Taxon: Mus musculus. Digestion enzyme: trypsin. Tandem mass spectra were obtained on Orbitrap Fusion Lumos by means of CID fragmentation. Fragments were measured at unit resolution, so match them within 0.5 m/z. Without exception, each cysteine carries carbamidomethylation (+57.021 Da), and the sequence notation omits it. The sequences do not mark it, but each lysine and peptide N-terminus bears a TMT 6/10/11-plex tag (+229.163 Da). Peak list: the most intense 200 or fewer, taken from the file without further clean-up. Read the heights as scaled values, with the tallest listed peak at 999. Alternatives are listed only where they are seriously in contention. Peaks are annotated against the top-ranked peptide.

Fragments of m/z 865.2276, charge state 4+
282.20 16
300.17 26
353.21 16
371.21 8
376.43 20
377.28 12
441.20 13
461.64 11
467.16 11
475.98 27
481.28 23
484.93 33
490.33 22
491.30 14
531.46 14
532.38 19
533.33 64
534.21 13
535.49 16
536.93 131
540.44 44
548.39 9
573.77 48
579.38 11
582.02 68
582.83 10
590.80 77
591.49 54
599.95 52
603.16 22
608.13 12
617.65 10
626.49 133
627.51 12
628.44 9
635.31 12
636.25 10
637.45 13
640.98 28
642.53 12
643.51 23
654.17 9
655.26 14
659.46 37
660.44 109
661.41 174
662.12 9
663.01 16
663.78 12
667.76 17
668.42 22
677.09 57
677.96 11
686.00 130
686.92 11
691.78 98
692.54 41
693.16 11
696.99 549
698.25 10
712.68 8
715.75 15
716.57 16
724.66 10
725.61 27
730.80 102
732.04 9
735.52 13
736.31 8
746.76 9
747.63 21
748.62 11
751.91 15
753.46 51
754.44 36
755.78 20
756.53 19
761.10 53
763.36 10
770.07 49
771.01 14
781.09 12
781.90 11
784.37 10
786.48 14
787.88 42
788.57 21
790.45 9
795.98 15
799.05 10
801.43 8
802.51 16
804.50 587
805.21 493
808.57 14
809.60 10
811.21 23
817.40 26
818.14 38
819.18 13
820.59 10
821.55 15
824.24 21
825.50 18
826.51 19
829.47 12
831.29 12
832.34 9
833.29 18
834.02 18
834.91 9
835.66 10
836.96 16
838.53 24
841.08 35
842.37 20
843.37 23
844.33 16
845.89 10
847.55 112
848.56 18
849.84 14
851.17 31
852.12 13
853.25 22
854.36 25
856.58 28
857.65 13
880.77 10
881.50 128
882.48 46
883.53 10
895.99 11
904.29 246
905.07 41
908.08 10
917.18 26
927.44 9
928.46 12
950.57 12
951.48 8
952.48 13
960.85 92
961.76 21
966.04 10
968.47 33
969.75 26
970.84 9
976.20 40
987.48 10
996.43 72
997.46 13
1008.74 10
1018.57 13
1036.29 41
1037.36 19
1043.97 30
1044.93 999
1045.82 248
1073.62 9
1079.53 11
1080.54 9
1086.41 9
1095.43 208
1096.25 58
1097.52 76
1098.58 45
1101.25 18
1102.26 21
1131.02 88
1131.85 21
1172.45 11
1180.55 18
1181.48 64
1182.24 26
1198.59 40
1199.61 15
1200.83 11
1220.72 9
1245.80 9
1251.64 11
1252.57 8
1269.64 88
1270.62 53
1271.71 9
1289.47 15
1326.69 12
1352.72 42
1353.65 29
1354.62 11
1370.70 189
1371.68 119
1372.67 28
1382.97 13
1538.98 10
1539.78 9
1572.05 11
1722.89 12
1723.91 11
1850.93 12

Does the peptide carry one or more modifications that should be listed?
Negative.

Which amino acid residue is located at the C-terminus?
Lysine, K.

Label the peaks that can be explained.
661.41 y3 +ERK, 804.50 y10(2+), 904.29 y12(2+) +AQ, 960.85 y13(2+) +L, 1044.93 y15(2+) +PA, 696.99 y15(3+), 1095.43 y16(2+) +T, 730.80 y16(3+), 1131.02 y17(2+) +A, 533.33 b3 +TSD, 753.46 b5 +YG, 881.50 b6 +Q, 968.47 b7 +S, 1097.52 b8 +E, 1198.59 b9 +T, 1269.64 b10 +A, 1370.70 b11 +T, 686.00 b11(2+), 770.07 b13(2+) +PA, 1352.72 b11-H2O, 668.42 a4, 534.21 b3 iso1, 882.48 b6 iso1, 1098.58 b8 iso1, 1199.61 b9 iso1, 1270.62 b10 iso1, 1371.68 b11 iso1

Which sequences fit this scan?
TSDYGQSETATPALAQPQPAKPVERK
Probability correct: 0.99
Close rivals: nothing close

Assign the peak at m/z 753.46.
The peak at m/z 753.46 is the ion b5, which here means the first 5 residues (TSDYG), charge 1+.

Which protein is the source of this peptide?
Nebulin (Neb, A0A571BF58), residues 39 to 64 (not unique: other genes encoding it, 1).

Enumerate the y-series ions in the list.
y3, y10, y12, y13, y15, y16 and y17.